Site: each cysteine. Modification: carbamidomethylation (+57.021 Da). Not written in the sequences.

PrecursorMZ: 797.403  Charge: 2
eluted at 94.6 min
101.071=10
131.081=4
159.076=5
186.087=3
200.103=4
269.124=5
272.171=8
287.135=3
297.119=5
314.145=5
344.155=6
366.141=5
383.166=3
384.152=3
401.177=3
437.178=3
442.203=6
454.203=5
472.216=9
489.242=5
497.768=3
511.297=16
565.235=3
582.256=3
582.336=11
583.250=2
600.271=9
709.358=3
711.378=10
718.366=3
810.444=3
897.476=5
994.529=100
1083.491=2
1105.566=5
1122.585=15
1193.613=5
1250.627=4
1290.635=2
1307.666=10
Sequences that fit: {"SAQGGAQPSVEAPAAPR": 0.99}
Elemental formula: C66H108N22O24
Calculated mass: 1592.7907 Da
Matched intensity: 90%
Backbone bonds with an ion: 12 of 16
Protein match: Mitochondrial glutamate carrier 1 (SLC25A22, Q9H936)
Location: 151-167
Observed mass: 1592.791 Da
Matched peaks: y2 (272.17), y5 (511.30), y6 (582.34), y7 (711.38), y8 (810.44), y9 (897.48), y10 (994.53), y10 2+ (497.77), y11 (1122.59), y12 (1193.61), y14 (1307.67), y15 2+ (718.37), b2 (159.08), b3 (287.14), b4 (344.16), b5 (401.18), b6 (472.22), b7 (600.27), y11-NH3 (1105.57), y14-NH3 (1290.64), y15-H2O 2+ (709.36), b3-H2O (269.12), b5-H2O (383.17), b5-NH3 (384.15), b6-H2O (454.20), b7-H2O (582.26), b7-NH3 (583.25), a2 (131.08), int QG (186.09), int AQ (200.10), int AQGG (314.15), imm(Q) (101.07)

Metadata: The sample comes from Homo sapiens. The sample: fraction: 06. The experiment used HCD for fragmentation.